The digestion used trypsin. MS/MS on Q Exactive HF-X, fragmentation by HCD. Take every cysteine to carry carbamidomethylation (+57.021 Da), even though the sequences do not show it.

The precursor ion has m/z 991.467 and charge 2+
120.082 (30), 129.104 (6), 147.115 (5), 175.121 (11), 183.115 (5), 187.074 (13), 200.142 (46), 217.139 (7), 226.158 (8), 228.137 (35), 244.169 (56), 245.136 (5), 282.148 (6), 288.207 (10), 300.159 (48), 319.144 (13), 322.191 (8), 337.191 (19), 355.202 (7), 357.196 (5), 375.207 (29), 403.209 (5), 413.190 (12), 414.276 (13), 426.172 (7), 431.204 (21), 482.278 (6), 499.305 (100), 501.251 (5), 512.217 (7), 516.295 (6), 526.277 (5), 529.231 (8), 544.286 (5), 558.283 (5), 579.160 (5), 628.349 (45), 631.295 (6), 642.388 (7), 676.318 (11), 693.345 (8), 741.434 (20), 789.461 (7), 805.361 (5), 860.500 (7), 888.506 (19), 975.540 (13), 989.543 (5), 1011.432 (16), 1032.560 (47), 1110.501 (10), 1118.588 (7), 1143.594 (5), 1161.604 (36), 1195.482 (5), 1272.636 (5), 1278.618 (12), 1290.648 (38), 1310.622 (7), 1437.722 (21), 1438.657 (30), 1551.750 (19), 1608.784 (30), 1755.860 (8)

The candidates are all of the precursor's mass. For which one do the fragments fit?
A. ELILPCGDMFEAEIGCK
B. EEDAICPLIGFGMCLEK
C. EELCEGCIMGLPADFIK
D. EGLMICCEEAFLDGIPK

D, i.e. EGLMICCEEAFLDGIPK.

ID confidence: 99%
Peak labels:
120.082 F immonium
129.104 y1-H2O+
147.115 y1+
187.074 b2+
226.158 y2-H2O+
244.169 y2+
282.148 b3-H2O+
300.159 b3+
403.209 a4+
413.190 b4-H2O+
414.276 y4+
431.204 b4+
516.295 a5+
526.277 b5-H2O+
544.286 b5+
579.160 internal-CCEE
631.295 y11-NH3++
642.388 y6+
789.461 y7+
860.500 y8+
989.543 y9+
1118.588 y10+
1278.618 y11+
1438.657 y12+
1551.750 y13+
Likely co-fragmented peptide: ILSEDISLVGADAMEDFR (2+), giving y1+ 175.121, y2+ 322.191, b5+ 558.283, y9+ 1011.432, y10+ 1110.501, y12+ 1310.622